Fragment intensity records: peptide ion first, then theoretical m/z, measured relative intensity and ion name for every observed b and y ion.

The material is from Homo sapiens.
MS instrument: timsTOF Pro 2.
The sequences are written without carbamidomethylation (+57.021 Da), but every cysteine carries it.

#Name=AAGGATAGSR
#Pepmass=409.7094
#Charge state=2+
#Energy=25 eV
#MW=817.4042
257.124 , 0.33 b4
319.172 , 0.27 y3
390.210 , 0.32 y4
429.209 , 0.27 b6
491.257 , 0.41 y5
562.294 , 0.33 y6
619.316 , 0.27 y7
676.337 , 1.00 y8
747.374 , 0.11 y9

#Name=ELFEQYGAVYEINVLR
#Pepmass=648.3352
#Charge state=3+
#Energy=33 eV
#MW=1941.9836
387.271 , 0.30 y3
453.756 , 0.11 y7(2+)
501.314 , 0.60 y4
519.245 , 0.33 b4
614.398 , 0.75 y5
647.304 , 0.46 b5
743.441 , 1.00 y6
810.367 , 0.10 b6
867.388 , 0.32 b7
906.504 , 0.40 y7
907.478 , 0.19 y15(2+)
938.425 , 0.49 b8
1005.573 , 0.10 y8

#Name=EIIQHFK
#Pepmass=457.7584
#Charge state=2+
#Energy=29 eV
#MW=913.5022
243.134 , 0.66 b2
294.181 , 0.34 y2
431.240 , 1.00 y3
484.277 , 0.51 b4
559.299 , 0.27 y4
672.383 , 0.70 y5

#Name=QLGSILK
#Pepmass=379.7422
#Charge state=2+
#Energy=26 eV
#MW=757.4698
242.150 , 0.18 b2
260.197 , 0.39 y2
373.281 , 0.13 y3
386.203 , 0.08 b4
460.313 , 0.18 y4
517.334 , 1.00 y5
630.419 , 0.16 y6

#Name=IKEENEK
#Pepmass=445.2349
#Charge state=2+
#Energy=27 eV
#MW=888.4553
371.229 , 0.41 b3
390.198 , 0.52 y3
519.241 , 0.44 y4
648.284 , 1.00 y5
776.378 , 0.68 y6

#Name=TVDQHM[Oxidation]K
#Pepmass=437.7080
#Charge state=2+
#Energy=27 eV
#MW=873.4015
294.148 , 0.55 y2
316.150 , 0.38 b3
431.207 , 1.00 y3
559.266 , 0.53 y4
581.268 , 0.28 b5
674.293 , 0.83 y5
728.303 , 0.31 b6
773.361 , 0.42 y6

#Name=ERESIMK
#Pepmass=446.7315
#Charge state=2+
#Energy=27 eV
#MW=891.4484
278.153 , 0.11 y2
286.151 , 0.07 b2
391.237 , 0.07 y3
415.194 , 0.20 b3
478.269 , 0.05 y4
502.226 , 0.53 b4
607.312 , 0.06 y5
615.310 , 1.00 b5
746.350 , 0.36 b6
763.413 , 0.06 y6

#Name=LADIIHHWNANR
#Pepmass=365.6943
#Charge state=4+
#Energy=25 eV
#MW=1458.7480
289.162 , 0.33 y2
399.194 , 1.00 y6(2+)
413.239 , 0.81 b4
474.242 , 0.69 y4
524.265 , 0.64 y8(2+)
660.321 , 1.00 y5
797.380 , 0.78 y6

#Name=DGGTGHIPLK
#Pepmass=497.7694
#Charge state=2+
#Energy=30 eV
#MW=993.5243
230.077 , 0.50 b3
260.197 , 0.77 y2
331.125 , 0.25 b4
357.250 , 0.70 y3
388.146 , 0.43 b5
470.334 , 0.22 y4
525.205 , 1.00 b6
607.393 , 0.56 y5
638.289 , 0.63 b7
664.414 , 0.41 y6
735.342 , 0.14 b8
765.462 , 0.24 y7
822.483 , 0.10 y8
848.426 , 0.30 b9

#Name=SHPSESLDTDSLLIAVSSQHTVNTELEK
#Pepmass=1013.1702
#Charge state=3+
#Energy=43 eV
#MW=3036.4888
225.098 , 0.85 b2
389.239 , 0.77 y3
538.226 , 0.62 b5
738.342 , 0.85 b7
853.369 , 1.00 b8
933.489 , 0.85 y8

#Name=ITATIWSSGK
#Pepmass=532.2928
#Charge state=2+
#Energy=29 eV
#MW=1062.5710
215.139 , 0.31 b2
286.176 , 0.13 b3
291.166 , 0.32 y3
378.198 , 0.23 y4
387.224 , 0.64 b4
500.308 , 0.14 b5
564.278 , 1.00 y5
677.362 , 0.28 y6
778.409 , 0.59 y7
849.446 , 0.61 y8
950.494 , 0.63 y9

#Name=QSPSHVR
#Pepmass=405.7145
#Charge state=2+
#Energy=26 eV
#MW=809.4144
274.187 , 0.29 y2
411.246 , 0.36 y3
498.278 , 0.52 y4
595.331 , 1.00 y5
636.310 , 0.18 b6
682.363 , 0.58 y6

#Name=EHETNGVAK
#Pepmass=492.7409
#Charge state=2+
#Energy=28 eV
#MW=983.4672
218.150 , 0.15 y2
267.109 , 0.51 b2
317.218 , 0.35 y3
374.240 , 1.00 y4
396.151 , 0.32 b3
589.330 , 0.56 y6
668.263 , 0.13 b6
718.373 , 0.35 y7
767.332 , 0.55 b7